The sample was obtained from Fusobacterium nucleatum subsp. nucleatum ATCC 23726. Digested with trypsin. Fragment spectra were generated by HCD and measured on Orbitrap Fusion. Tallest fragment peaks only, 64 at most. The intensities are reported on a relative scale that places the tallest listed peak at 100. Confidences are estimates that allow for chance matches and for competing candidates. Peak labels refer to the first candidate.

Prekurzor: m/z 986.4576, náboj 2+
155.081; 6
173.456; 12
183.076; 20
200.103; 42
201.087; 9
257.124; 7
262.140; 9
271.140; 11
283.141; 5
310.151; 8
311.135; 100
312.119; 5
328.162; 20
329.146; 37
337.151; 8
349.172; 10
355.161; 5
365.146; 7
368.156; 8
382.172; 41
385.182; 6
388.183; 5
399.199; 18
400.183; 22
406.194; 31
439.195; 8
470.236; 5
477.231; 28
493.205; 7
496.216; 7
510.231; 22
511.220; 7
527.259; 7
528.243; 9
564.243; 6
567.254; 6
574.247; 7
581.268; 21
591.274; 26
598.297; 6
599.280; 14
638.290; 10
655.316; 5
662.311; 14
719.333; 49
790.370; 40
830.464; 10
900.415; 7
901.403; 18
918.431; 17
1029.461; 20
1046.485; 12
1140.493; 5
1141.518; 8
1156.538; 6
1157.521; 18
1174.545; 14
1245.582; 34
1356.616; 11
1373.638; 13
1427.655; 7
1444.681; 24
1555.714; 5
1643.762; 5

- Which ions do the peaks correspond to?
  y2 +DK = 262.14 | y3 +S = 349.17 | y4 +G = 406.19 | y5 +A = 477.23 | y6 +N = 591.27 | y7 +A = 662.31 | y8 +G = 719.33 | y9 +A = 790.37 | y10 +Q = 918.43 | y11 +Q = 1046.49 | y12 +Q = 1174.55 | y13 +A = 1245.58 | y14 +Q = 1373.64 | y15 +A = 1444.68 | y17 +AQ = 1643.76 | b2 +EA = 201.09 | b3 +Q = 329.15 | b4 +A = 400.18 | b5 +Q = 528.24 | b6 +A = 599.28 | y4-H2O = 388.18 | y6-NH3 = 574.25 | y10-H2O = 900.42 | y10-NH3 = 901.40 | y11-NH3 = 1029.46 | y12-H2O = 1156.54 | y12-NH3 = 1157.52 | y14-NH3 = 1356.62 | y15-NH3 = 1427.66 | y16-NH3 = 1555.71 | b2-H2O = 183.08 | b3-H2O = 311.14 | b3-NH3 = 312.12 | b4-H2O = 382.17 | b5-H2O = 510.23 | b5-NH3 = 511.22 | b6-H2O = 581.27 | internal AQ = 200.10 | internal QQ = 257.12 | internal AQA = 271.14 | internal QAQ = 328.16 | internal QQQ = 385.18 | internal AQAQ = 399.20

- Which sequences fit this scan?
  {"EAQAQAQAQQQAGANAGSDK": "99%"}

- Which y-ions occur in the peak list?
  y2, y3, y4, y5, y6, y7, y8, y9, y10, y11, y12, y13, y14, y15 and y17.